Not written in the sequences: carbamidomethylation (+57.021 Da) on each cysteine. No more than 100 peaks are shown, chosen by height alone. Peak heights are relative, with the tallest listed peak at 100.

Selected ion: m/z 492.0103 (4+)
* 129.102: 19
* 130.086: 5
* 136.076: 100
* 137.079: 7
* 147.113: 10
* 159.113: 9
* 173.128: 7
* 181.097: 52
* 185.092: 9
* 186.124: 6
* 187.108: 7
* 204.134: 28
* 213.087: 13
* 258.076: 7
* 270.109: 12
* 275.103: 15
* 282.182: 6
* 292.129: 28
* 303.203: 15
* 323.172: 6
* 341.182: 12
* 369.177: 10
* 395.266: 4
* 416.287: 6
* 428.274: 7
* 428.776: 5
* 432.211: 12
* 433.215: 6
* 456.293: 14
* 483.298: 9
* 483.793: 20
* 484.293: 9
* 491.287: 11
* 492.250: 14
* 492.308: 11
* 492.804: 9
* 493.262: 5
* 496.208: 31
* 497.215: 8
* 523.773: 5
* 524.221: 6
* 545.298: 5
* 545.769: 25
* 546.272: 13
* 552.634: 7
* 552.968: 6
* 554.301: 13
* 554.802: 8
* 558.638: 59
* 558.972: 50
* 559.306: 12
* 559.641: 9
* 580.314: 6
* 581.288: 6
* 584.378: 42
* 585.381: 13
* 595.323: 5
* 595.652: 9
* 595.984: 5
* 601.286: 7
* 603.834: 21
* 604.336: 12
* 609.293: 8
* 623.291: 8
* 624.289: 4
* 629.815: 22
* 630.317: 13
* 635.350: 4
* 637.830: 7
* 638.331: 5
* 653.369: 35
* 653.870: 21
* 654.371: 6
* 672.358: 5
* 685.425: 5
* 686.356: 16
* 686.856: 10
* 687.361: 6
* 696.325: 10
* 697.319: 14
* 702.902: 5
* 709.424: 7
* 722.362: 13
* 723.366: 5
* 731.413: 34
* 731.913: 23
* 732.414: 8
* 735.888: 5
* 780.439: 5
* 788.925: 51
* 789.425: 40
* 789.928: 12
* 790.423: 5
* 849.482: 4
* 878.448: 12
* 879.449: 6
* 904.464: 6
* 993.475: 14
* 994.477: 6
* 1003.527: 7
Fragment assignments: 147.11 y1, 204.13 y2, 303.20 y3, 416.29 y4, 584.38 y6, 554.30 y10^2+, 603.83 y11^2+, 653.37 y12^2+, 702.90 y13^2+, 731.41 y14^2+, 788.93 y15^2+, 558.64 y16^3+, 292.13 b2, 129.10 y1-18, 130.09 y1-17, 186.12 y2-18, 187.11 y2-17, 545.30 y10-18^2+, 595.32 y11-17^2+, 275.10 b2-17, 185.09 internal-PD-28, 213.09 internal-PD, 270.11 internal-PDG, 282.18 internal-PAL, 369.18 internal-PDGV, 492.31 internal-VVHR, 524.22 internal-HRDD, 136.08 immonium Y, 137.08 immonium Y isotope, 554.80 y10^2+ isotope, 558.97 y16^3+ isotope, 559.31 y16^3+ 2nd isotope, 559.64 y16^3+ 3rd isotope, 585.38 y6 isotope, 604.34 y11^2+ isotope, 653.87 y12^2+ isotope, 654.37 y12^2+ 2nd isotope, 731.91 y14^2+ isotope, 732.41 y14^2+ 2nd isotope, 789.43 y15^2+ isotope, 789.93 y15^2+ 2nd isotope, 790.42 y15^2+ 3rd isotope
Best match: YQPDGVVVHRDDPALVGK 0.99
Mods: none
Calculated monoisotopic mass: 1964.0116 Da
Mass error: +0.3 ppm
Share of listed intensity explained: 58%
Cleavages seen: 12 of 17
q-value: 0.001
Protein: Transcription regulatory protein SNF6 (SNF6, P18888)
Protein positions: 199-216
Protein's organism: Saccharomyces cerevisiae
Measured neutral mass: 1964.012 Da
Order taken from the database: Y1-Q2, H9-D12, P13-A14

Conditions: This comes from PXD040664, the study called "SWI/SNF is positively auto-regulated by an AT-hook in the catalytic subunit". Source species: Saccharomyces cerevisiae. Experimental condition: material: purified SWI/SNF complex bound to nucleosomes; treatment: BS3 crosslinking; dose: 115 uM BS3; time: 2 h crosslinking. The digest was prepared with trypsin. Recorded with HCD fragmentation (instrument: LTQ Orbitrap Elite).